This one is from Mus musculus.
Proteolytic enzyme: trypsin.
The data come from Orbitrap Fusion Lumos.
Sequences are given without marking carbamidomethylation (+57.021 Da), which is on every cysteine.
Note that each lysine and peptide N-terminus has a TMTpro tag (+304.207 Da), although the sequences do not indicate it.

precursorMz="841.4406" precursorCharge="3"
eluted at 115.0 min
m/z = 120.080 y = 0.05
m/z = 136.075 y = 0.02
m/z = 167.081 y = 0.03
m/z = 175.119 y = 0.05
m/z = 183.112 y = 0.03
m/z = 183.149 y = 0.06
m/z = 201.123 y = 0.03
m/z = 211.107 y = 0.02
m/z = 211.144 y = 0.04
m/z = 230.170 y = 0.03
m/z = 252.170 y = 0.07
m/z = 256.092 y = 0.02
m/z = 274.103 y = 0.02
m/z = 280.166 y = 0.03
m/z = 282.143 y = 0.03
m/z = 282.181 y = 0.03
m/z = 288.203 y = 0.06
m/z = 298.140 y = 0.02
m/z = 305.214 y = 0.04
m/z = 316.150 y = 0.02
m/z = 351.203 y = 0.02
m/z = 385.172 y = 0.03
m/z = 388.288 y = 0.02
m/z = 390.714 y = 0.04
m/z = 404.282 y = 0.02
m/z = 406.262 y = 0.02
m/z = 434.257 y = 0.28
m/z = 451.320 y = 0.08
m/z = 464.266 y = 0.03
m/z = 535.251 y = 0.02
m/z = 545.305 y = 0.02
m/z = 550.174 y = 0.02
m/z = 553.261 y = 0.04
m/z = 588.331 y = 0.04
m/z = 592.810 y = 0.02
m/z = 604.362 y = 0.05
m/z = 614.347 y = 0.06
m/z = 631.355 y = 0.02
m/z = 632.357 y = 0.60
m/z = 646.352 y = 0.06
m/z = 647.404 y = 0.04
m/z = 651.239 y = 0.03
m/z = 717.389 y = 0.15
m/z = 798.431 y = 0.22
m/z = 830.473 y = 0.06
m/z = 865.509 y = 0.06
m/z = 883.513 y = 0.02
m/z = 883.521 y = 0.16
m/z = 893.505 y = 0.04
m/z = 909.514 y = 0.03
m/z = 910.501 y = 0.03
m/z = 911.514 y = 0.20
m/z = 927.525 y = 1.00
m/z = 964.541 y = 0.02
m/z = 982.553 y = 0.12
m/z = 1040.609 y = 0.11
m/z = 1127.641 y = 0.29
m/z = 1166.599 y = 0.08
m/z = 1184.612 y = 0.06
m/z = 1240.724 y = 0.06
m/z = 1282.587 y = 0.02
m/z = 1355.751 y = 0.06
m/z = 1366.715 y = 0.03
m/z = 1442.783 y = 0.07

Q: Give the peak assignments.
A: 175.119 -> y_1, 288.203 -> y_2, 545.305 -> y_4, 646.352 -> y_5, 717.389 -> y_6, 830.473 -> y_7, 927.525 -> y_8, 464.266 -> y_8²⁺, 1040.609 -> y_9, 1127.641 -> y_10, 1240.724 -> y_11, 1355.751 -> y_12, 1442.783 -> y_13, 434.257 -> b_1, 632.357 -> b_3, 1282.587 -> b_9, 909.514 -> y_8-H2O, 910.501 -> y_8-NH3, 614.347 -> b_3-H2O, 798.431 -> b_5-H3PO4, 911.514 -> b_6-H3PO4, 982.553 -> b_7-H3PO4, 1184.612 -> b_9-H3PO4, 406.262 -> a_1, 604.362 -> a_3, 183.112 -> int(IS-H2O), 183.149 -> int(LP-CO), 201.123 -> int(IS), 211.144 -> int(LP), 256.092 -> int(ASD-H2O), 274.103 -> int(ASD), 282.181 -> int(PIA), 298.140 -> int(SDI-H2O), 316.150 -> int(SDI), 651.239 -> int(PS(ph)IASD), 305.214 -> intact tag

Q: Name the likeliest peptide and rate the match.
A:
#1 EPTPS(ph)IASDISLPIATQELR [0.95]

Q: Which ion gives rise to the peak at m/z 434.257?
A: The peak at m/z 434.257 is assigned to b_1, which represents the first residue (E), charge 1+.

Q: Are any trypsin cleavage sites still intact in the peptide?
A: Zero.